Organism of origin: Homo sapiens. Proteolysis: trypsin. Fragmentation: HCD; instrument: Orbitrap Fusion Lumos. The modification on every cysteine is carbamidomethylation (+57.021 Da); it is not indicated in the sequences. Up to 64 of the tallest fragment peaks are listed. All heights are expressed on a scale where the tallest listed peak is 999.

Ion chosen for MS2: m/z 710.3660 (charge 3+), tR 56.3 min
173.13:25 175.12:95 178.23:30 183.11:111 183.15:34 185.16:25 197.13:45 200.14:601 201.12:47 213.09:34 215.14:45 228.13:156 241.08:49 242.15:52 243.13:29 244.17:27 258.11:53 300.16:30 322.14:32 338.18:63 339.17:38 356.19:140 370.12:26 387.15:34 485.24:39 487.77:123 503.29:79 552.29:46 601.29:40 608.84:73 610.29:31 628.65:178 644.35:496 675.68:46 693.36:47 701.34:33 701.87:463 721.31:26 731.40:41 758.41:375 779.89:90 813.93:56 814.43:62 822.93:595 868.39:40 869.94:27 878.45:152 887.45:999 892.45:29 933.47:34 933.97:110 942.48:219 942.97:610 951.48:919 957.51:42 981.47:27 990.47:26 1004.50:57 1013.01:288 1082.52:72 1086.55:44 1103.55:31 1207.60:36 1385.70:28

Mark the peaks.
| m/z | ion |
|---|---|
| 175.12 | y1 |
| 503.29 | y4 |
| 731.40 | y6 |
| 487.77 | y8^2 |
| 552.29 | y9^2 |
| 608.84 | y10^2 |
| 644.35 | y11^2 |
| 701.87 | y12^2 |
| 758.41 | y13^2 |
| 822.93 | y14^2 |
| 887.45 | y15^2 |
| 951.48 | y16^2 |
| 228.13 | b2 |
| 356.19 | b3 |
| 485.24 | b4 |
| 957.51 | y8-NH3 |
| 1086.55 | y9-NH3 |
| 1385.70 | y12-NH3 |
| 693.36 | y12-NH3^2 |
| 813.93 | y14-H2O^2 |
| 878.45 | y15-H2O^2 |
| 942.48 | y16-H2O^2 |
| 942.97 | y16-NH3^2 |
| 338.18 | b3-H2O |
| 339.17 | b3-NH3 |
| 200.14 | a2 |
| 173.13 | internal SI-CO |
| 183.11 | internal SI-H2O |
| 201.12 | internal SI |
| 215.14 | internal EI-CO |
| 242.15 | internal LQ |
| 243.13 | internal EI |
| 258.11 | internal QE |
| 300.16 | internal IDA |
| 387.15 | internal QEE |
| 814.43 | y14-H2O^2 M+1 |

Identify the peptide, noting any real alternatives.
NLQEEIDALESRVESIQR
Confidence in the match: very high, 99%
Close rivals: none close

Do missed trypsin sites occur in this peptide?
Missed cleavages: 1; C-terminal to R12.

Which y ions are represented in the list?
y1, y4, y6, y8, y9, y10, y11, y12, y13, y14, y15 and y16.

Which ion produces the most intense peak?
That's y15^2 at m/z 887.45, in other words the last 15 residues (EEIDALESRVESIQR), charge 2+.